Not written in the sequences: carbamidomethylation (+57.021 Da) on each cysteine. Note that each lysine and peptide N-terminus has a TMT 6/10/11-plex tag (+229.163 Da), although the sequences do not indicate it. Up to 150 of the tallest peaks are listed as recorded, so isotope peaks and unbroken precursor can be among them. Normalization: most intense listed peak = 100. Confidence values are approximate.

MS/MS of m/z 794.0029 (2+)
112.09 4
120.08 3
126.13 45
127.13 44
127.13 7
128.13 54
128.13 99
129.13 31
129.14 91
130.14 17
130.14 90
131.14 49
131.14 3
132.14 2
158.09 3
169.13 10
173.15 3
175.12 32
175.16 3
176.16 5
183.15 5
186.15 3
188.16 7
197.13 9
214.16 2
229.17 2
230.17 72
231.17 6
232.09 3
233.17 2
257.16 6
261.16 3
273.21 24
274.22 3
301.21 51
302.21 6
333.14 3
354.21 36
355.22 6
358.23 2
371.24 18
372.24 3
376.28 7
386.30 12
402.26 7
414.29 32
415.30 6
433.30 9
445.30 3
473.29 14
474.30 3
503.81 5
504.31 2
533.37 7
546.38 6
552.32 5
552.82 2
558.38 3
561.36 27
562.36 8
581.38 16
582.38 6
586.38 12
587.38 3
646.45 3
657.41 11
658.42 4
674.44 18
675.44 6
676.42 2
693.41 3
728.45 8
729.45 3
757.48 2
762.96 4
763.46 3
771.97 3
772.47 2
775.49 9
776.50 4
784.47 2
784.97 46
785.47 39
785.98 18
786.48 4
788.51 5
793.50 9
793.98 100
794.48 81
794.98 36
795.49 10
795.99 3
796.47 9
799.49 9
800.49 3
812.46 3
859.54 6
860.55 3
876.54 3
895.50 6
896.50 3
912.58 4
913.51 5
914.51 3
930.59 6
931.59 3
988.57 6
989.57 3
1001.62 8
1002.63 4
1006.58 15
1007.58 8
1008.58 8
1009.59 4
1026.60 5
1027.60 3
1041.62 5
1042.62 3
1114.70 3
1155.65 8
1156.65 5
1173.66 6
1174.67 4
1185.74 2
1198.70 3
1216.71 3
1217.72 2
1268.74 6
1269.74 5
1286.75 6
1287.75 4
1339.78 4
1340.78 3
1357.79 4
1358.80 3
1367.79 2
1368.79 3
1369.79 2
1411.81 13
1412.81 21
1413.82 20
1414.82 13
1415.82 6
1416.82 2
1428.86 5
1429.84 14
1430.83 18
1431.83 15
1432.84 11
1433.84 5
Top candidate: ATAIAAAIELGK (0.90)
Calculated mass: 1585.9809 Da
Mass error: +6.5 ppm
Explained intensity: 46%
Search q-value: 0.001
Source protein: DNA repair protein RadC (Synpcc7942_1227, Q31NW2)
Precursor neutral mass: 1585.991 Da
Order not fixed by the main ion series: none
Ions assigned: reporter 126.13 | reporter 127.13 | reporter 127.13 | reporter 128.13 | reporter 128.13 | reporter 129.13 | reporter 129.14 | reporter 130.14 | reporter 130.14 | reporter 131.14 | reporter 131.14 | reporter iso1 132.14 | cleaved tag 230.17 | cleaved tag iso1 231.17 | a1 273.21 | a1 iso1 274.22 | b1 301.21 | b1 iso1 302.21 | y1 376.28 | b2 402.26 | y2 433.30 | a3 445.30 | b3 473.29 | b3 iso1 474.30 | y3 546.38 | a4 558.38 | b4 586.38 | b4 iso1 587.38 | b5 657.41 | b5 iso1 658.42 | b6 728.45 | b6 iso1 729.45 | y5 788.51 | b7 799.49 | b7 iso1 800.49 | y6 859.54 | y6 iso1 860.55 | b8 912.58 | y7 930.59 | y7 iso1 931.59 | y8 1001.62 | y8 iso1 1002.63 | b9 1041.62 | b9 iso1 1042.62 | y9 1114.70 | y10 1185.74

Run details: The material is from Synechococcus elongatus PCC 7942 = FACHB-805. Experimental condition: strain: PCC 7942; time: dusk; extract: soluble supernatant fraction. The protease here was trypsin. The mass spectrometer used was Orbitrap Fusion Lumos, with HCD as the fragmentation method.